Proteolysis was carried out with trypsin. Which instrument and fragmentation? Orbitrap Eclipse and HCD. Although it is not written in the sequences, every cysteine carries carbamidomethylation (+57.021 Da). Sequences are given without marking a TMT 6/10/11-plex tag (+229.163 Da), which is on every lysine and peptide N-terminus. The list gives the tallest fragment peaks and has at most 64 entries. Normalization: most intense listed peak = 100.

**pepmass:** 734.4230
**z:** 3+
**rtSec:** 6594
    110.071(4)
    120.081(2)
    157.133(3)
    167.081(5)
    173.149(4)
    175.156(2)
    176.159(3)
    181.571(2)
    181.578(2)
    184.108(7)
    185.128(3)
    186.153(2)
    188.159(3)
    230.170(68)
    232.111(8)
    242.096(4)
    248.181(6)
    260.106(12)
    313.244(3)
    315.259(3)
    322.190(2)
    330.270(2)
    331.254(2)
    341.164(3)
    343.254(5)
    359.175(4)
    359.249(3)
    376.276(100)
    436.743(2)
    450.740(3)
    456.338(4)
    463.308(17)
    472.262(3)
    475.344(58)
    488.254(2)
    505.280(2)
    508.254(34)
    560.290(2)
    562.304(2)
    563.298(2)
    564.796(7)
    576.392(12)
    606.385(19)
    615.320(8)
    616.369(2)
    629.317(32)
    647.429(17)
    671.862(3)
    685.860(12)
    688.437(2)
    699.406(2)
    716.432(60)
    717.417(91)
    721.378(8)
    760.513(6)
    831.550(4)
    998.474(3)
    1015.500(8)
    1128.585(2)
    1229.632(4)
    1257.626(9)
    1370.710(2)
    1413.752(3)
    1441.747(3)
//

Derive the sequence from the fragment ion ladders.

At charge 3+, a precursor m/z of 734.4230 gives a neutral mass of 2200.247 Da.

y series (read from the C-terminus; start 19.018, water plus a proton):
y1 376.276: +357.258 = K(+229.16)
y2 463.308: +87.032 = S
y3 576.392: +113.084 = L/I
y4 647.429: +71.037 = A
y5 760.513: +113.084 = L/I
y6 831.550: +71.037 = A
What is left from the last y ion to MH+: 1369.70 = an unread stretch

b ions in order from the N-terminus, measured from a proton (1.007):
b(n) 1015.500: +1014.493 = an unread stretch
b(n) 1128.585: +113.085 = L/I
b(n) 1257.626: +129.041 = E
b(n) 1370.710: +113.084 = L/I
b(n) 1441.747: +71.037 = A

Partial sequence: {1014.493}LELALALSK. I and L are not distinguished.

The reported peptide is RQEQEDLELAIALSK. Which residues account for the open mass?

[TMT6plex]-RQEQED accounts for the 1014.493 gap (calc. 1014.493).
Whole peptide: calculated 2200.247 Da, measured 2200.247.

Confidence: confident
Fragment ions:
intact tag 230.170
b(3)^2+ 322.190
y(1)-NH3 359.249
y(1) 376.276
b(5)^2+ 450.740
y(2) 463.308
b(6)^2+ 508.254
b(7)^2+ 564.796
y(3) 576.392
b(8)^2+ 629.317
y(4) 647.429
b(9)^2+ 685.860
b(10)^2+ 721.378
y(5) 760.513
y(6) 831.550
b(6)-NH3 998.474
b(6) 1015.500
b(7) 1128.585
a(8) 1229.632
b(8) 1257.626
b(9) 1370.710
a(10) 1413.752
b(10) 1441.747